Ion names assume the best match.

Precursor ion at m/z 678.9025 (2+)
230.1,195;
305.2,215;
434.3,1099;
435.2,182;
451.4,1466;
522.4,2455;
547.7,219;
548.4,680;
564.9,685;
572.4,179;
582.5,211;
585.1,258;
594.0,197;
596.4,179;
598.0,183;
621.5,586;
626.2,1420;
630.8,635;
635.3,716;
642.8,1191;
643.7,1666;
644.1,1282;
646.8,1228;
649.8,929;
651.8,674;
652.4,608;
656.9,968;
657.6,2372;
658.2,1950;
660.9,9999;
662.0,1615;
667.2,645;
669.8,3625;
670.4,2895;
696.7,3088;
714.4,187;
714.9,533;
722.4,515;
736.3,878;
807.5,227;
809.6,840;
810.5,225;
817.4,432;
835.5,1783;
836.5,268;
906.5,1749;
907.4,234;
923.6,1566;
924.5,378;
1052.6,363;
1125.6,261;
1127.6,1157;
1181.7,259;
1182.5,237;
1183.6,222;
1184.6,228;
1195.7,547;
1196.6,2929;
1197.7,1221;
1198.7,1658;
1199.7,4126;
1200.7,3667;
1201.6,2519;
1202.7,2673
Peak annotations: y1+ 451.4 | y2+ 522.4 | y3+ 621.5 | y4+ 722.4 | y5+ 809.6 | y6+ 923.6 | b1+ 434.3 | b2+ 548.4 | b3+ 635.3 | b4+ 736.3 | b5+ 835.5 | b6+ 906.5 | b5-H2O+ 817.4 | a5+ 807.5 | precursor-H2O++ 669.8 | b1+ isotope 435.2 | y5+ isotope 810.5 | b5+ isotope 836.5 | b6+ isotope 907.4 | y6+ isotope 924.5
Rank 1: [TMTpro]-ENSTVAK[TMTpro], probability 0.99
PTMs: a TMTpro tag on the N-terminus and a TMTpro tag on K7
Elemental formula: C46[13C]14H103N11[15N]4O19
Calculated mass: 1355.7906 Da
Matched intensity: 25%
Bond coverage: 6 of 6
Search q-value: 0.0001
Neutral mass: 1355.790 Da
Order not shown by the fragments: none

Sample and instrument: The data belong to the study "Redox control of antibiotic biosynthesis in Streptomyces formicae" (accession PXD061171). The analysed material came from Streptomyces formicae. The sample: material: whole-cell biomass; medium: SFM agar; time: 5 days growth. Cleaved with trypsin. Acquisition details: instrument Orbitrap Eclipse, fragmentation CID. Expect fragment mass errors of up to 0.5 m/z.